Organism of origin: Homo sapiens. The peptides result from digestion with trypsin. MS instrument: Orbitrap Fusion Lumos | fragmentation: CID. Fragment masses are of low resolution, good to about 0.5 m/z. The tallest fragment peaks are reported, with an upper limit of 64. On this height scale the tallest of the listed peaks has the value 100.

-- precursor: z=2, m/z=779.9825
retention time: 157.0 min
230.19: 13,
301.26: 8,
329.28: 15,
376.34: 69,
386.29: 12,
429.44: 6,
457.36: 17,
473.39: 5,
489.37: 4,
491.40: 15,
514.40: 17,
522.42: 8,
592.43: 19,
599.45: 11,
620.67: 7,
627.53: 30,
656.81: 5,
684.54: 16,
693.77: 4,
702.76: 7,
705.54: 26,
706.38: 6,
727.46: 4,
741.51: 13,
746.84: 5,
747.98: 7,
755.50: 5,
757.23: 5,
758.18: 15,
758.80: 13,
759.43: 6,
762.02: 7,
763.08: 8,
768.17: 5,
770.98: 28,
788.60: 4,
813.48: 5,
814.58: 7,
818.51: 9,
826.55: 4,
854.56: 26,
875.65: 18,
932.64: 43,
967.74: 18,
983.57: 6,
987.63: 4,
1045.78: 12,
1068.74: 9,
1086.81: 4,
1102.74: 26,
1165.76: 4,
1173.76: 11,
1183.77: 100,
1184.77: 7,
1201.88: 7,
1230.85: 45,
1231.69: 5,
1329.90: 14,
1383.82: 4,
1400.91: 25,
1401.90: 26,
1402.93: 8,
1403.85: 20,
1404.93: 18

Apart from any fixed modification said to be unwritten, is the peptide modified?
Yes, namely a TMT 6/10/11-plex tag on the N-terminus and a TMT 6/10/11-plex tag on K12.

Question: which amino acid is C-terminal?
The residue is lysine (K).

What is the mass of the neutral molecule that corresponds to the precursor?
From (m/z − 1.00728) × 2 we get 1557.950 Da.

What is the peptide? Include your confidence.
(+229.16)-VGAGLGGLLTDK(+229.16)
Estimated confidence: 99%
Other contenders: none close

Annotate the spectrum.
a1 at 301.26, b1 at 329.28, y1 at 376.34, b2 at 386.29, b3 at 457.36, y2-H2O at 473.39, y2 at 491.40, b4 at 514.40, y3 at 592.43, a5 at 599.45, b5 at 627.53, b6 at 684.54, y4 at 705.54, y4 iso1 at 706.38, b7 at 741.51, precursor-H2O++ at 770.98, y5 at 818.51, a8 at 826.55, b8 at 854.56, y6 at 875.65, y7 at 932.64, b9 at 967.74, y8 at 1045.78, b10 at 1068.74, y9 at 1102.74, b11-H2O at 1165.76, y10 at 1173.76, b11 at 1183.77, b11 iso1 at 1184.77, y11 at 1230.85, y11 iso1 at 1231.69

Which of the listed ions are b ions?
b1, b2, b3, b4, b5, b6, b7, b8, b9, b10 and b11.